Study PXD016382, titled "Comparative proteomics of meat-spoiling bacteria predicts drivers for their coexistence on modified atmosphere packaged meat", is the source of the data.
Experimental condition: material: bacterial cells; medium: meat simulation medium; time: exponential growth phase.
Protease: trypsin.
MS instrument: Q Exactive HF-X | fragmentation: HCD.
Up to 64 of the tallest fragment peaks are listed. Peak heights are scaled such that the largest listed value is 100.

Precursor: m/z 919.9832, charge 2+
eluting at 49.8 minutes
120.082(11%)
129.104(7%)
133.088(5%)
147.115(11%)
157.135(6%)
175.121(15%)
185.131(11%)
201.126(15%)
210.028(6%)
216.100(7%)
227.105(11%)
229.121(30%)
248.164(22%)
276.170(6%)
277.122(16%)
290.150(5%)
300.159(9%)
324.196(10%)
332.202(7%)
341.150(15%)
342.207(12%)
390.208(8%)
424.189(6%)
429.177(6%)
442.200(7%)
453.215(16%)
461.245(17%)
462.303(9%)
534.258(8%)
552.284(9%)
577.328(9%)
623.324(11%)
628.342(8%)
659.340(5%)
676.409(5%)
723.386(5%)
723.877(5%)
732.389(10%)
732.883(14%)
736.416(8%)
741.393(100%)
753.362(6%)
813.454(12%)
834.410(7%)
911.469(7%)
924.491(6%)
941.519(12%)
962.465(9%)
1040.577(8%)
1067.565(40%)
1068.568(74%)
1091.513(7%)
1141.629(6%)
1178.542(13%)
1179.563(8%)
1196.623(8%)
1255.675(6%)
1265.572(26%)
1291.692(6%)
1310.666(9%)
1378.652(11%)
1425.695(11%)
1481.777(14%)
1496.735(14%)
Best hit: (pyro)-QFVPENTVQHVDTITK
Assignment confidence: secure
Also possible: n/a
Modified residues: cyclisation to pyroglutamate on the N-terminus | Molecular formula: C82H127N21O27 | Mass error: +16.7 ppm | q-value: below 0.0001
Annotation: {"F immonium": 120.082, "y1-H2O": 129.104, "y1": 147.115, "y2": 248.164, "b3-NH3": 341.150, "int(PENT)": 442.200, "y4": 462.303, "y5": 577.328, "y11 2+": 628.342, "y13-H2O 2+": 732.389, "y13-NH3 2+": 732.883, "y13 2+": 741.393, "y7": 813.454, "prec-NH3 2+": 911.469, "y8-NH3": 924.491, "y8": 941.519, "y9": 1040.577, "y10": 1141.629, "y11": 1255.675, "y13": 1481.777}
Likely co-fragmented peptide: EVIADNQPAYLAVYDR [z=2] - y1 175.121, b2 229.121, y2 290.150, b3 342.207, y3 453.215, y4 552.284, y5 623.324, y9 1067.565